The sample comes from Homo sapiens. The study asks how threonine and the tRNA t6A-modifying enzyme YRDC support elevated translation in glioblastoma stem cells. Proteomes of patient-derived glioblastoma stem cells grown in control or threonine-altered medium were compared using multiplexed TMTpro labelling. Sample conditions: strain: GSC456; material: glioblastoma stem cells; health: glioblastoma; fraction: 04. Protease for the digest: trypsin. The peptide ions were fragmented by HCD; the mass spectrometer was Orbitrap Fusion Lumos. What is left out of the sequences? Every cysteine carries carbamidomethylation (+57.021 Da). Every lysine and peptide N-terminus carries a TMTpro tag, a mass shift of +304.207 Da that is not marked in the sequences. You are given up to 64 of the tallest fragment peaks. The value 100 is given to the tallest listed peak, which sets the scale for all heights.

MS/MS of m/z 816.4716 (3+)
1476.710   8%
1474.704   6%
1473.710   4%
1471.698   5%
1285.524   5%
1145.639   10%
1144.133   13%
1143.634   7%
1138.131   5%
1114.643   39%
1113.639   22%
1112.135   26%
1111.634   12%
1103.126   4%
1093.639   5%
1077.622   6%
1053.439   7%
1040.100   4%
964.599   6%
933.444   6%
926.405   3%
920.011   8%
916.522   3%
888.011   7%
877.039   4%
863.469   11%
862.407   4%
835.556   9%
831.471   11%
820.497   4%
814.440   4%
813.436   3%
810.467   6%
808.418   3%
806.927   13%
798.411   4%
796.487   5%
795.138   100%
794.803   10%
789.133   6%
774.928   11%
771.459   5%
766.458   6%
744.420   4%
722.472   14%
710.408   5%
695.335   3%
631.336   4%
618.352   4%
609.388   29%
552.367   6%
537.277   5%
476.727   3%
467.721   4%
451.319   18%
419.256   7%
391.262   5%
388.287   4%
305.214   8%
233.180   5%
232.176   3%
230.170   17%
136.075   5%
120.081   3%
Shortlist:
#1 NM(ox)EINKEELLGTK (99%)
Modifications: oxidation on M2
Chemical formula: C88[13C]21H186N20[15N]6O33S
Monoisotopic mass: 2446.3923 Da
Explained intensity: 45%
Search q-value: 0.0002
Neutral mass: 2446.393 Da
Annotation:
tag ion: 305.214
a1: 391.262
b1: 419.256
y1: 451.319
y2: 552.367
y3: 609.388
b3-CH4SO: 631.336
b3: 695.335
y4: 722.472
b4-CH4SO: 744.420
prec-CH4SO(3+): 795.138
b8-NH3(2+): 798.411
b8(2+): 806.927
b4: 808.418
prec-H2O(3+): 810.467
y9(2+): 820.497
y5: 835.556
b9(2+): 863.469
y10(2+): 877.039
b10(2+): 920.011
y6: 964.599
y7: 1093.639